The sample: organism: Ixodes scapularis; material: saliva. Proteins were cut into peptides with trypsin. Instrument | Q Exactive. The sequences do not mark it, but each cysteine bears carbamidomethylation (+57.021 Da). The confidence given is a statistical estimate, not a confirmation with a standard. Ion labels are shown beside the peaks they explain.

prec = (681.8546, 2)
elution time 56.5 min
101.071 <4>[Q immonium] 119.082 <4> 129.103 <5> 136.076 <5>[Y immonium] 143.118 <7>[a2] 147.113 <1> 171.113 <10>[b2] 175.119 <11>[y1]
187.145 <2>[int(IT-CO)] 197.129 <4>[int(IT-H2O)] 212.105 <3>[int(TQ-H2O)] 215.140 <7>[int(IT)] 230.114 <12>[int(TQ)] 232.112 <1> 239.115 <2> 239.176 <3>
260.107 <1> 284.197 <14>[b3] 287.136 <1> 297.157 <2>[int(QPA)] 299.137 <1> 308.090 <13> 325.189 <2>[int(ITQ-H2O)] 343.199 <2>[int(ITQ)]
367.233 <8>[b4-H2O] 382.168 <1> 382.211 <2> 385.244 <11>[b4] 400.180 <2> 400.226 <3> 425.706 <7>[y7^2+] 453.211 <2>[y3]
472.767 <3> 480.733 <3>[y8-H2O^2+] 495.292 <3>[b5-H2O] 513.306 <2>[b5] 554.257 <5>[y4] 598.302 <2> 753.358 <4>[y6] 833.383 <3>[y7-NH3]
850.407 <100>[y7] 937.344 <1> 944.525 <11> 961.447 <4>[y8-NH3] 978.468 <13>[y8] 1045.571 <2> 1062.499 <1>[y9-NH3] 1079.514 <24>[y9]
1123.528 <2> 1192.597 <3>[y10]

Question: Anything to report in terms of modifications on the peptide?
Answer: None to report.

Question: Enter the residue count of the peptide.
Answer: The peptide has 12 residues.

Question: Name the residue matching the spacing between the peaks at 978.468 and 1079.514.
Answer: The distance between the peaks is 101.046, which fits the residue mass of threonine (T), 101.048.

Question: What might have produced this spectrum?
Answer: GLITQPAQTYDR 0.99

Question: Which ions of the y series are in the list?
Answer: y1, y3, y4, y6, y7, y8, y9 and y10.

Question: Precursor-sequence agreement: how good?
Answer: The m/z calculates to 681.8542, so the error is +0.5 ppm.

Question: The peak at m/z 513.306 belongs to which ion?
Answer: m/z 513.306 is identified as b5, representing the first 5 residues (GLITQ), charge 1+.

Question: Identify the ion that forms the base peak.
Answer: The identity of the m/z 850.407 peak is y7: the last 7 residues (PAQTYDR), charge 1+.